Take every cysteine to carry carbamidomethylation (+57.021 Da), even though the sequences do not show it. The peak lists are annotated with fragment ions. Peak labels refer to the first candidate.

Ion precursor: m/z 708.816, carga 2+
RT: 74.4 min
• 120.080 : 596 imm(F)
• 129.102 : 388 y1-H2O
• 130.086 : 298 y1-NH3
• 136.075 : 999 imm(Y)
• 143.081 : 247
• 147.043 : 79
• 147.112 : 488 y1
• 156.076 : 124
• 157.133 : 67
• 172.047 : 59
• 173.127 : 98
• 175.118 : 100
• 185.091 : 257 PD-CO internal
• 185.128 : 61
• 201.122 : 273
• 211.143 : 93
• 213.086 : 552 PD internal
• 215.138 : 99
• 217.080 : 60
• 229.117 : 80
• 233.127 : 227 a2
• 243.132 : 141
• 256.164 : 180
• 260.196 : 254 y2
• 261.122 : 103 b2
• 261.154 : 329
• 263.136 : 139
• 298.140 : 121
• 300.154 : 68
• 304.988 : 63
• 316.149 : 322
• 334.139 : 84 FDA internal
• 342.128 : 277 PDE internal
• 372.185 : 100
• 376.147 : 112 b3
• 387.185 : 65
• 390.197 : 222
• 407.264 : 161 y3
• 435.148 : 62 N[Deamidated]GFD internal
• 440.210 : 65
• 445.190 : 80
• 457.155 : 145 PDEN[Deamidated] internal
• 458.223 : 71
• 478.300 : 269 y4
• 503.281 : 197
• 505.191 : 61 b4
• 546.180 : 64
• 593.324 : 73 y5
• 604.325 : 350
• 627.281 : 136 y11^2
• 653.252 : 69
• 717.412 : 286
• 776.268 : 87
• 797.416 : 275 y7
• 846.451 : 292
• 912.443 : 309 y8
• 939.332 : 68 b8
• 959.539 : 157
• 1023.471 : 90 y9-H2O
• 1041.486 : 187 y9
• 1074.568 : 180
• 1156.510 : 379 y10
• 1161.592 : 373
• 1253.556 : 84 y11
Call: YPDEN[Deamidated]GFDAFLK
Probability correct: 0.99
Backbone bonds with an ion: 10 of 11; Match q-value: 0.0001; From protein: Nardilysin (Nrdc, Q8BHG1); Location: 257-268; Species: Mus musculus; Residues the ladder does not order: G6-F7

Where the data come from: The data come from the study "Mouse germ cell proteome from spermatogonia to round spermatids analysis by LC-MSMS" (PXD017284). The sample was prepared from Mus musculus. Recorded for this sample: material: male germ cells; fraction: fraction 1. Protease: trypsin. The spectra come from Q Exactive HF, and fragmentation was by HCD.